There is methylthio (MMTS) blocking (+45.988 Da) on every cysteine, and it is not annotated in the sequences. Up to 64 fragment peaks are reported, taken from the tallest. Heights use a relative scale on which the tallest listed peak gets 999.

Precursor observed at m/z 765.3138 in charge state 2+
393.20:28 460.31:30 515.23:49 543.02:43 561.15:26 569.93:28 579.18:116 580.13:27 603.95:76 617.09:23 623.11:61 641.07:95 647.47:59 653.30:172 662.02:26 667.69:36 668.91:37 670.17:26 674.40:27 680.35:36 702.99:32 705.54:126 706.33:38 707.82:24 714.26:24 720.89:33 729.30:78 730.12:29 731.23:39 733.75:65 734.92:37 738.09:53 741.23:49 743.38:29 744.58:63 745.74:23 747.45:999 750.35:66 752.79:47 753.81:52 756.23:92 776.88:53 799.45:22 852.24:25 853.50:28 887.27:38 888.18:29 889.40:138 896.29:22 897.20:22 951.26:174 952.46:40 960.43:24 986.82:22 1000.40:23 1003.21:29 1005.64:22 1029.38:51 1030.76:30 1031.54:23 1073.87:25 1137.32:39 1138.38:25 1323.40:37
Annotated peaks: y4 = 393.20, y6 +SV = 579.18, y9 +PNV = 889.40, y10 +A = 960.43, b6 = 641.07, b7 +P = 738.09, b8 +N = 852.24, b9 +V = 951.26, b11 +SV = 1137.32, b13 +SV = 1323.40, y6-H2O = 561.15, b6-H2O = 623.11, p-H2O++ = 756.23, y6 M+1 = 580.13, b11 M+1 = 1138.38
Possible identities: {"M(ox)SGECAPNVSVSVST": "secure"}
Bonds covered: 7 of 14 | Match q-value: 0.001 | Peptide ends: one end was not made by the enzyme

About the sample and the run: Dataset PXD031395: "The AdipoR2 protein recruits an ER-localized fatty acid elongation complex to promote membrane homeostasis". The study's record names Caenorhabditis elegans and Homo sapiens. Sample details: material: whole worms; extract: anti-HA immunoprecipitate; method: Orbitrap Fusion, CID ion trap. Proteins were cut into peptides with trypsin. Fragmentation was done with CID. Fragments were measured at unit resolution, so match them within 0.5 m/z.